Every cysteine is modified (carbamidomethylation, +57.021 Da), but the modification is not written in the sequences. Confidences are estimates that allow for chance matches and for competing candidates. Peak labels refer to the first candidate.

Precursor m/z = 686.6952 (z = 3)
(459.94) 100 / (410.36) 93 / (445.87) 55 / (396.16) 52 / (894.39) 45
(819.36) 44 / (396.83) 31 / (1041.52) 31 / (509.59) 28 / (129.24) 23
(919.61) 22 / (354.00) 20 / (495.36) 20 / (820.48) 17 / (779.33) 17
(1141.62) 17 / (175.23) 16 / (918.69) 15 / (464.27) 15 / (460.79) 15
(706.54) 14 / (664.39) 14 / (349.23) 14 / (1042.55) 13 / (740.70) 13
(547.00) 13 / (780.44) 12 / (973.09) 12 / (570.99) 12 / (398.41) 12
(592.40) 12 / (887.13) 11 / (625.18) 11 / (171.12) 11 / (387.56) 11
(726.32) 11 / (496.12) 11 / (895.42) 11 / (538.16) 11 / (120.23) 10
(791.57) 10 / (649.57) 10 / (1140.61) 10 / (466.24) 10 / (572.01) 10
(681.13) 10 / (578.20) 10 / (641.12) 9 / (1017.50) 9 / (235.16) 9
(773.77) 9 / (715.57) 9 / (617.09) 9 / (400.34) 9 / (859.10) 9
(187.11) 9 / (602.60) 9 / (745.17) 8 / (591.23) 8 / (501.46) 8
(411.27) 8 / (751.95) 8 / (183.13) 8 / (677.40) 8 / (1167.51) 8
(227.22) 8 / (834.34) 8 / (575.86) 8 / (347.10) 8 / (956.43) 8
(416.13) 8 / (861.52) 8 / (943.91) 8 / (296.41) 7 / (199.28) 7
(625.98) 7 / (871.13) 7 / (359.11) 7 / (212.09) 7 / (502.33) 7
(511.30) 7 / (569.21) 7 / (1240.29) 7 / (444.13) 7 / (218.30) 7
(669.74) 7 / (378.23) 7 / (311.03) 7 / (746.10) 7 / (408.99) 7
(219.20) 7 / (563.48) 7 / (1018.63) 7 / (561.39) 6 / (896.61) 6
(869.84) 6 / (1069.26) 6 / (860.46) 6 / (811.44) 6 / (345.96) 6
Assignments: 218.30 = y2, 349.23 = y3, 175.23 = y3^2, 464.27 = y4, 563.48 = y5, 664.39 = y6, 779.33 = y7, 894.39 = y8, 1041.52 = y9, 1140.61 = y10, 625.18 = y18^3, 398.41 = b4, 592.40 = b6, 649.57 = b7, 706.54 = b8, 354.00 = b8^2, 819.36 = b9, 410.36 = b9^2, 918.69 = b10, 459.94 = b10^2, 1017.50 = b11, 509.59 = b11^2, 129.24 = y1-H2O, 791.57 = a9, 570.99 = y10^2 or b17^3, 681.13 = prec-H2O^3, 120.23 = imm. F, 820.48 = b9 isotope, 895.42 = y8 isotope, 1018.63 = b11 isotope, 1042.55 = y9 isotope
First choice: KGLVGHGGIVVFDDTVDMAK
Probability: 0.99
Mods: none
Formula: C91H148N24O28S
Cleavages seen: 15 of 19
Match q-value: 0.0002
Measured neutral mass: 2057.064 Da
Stretches of unproven order: K1-G2, L3-V4, G5-H6, A19-K20

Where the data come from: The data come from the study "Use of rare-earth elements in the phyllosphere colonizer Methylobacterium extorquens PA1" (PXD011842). Sample origin: Methylorubrum extorquens PA1. Conditions of this sample: strain: PA1; material: bacterial cells. The enzyme used for digestion was trypsin. Fragment spectra were generated by HCD and measured on Orbitrap Fusion. MS2 resolution: low (0.5 m/z tolerance).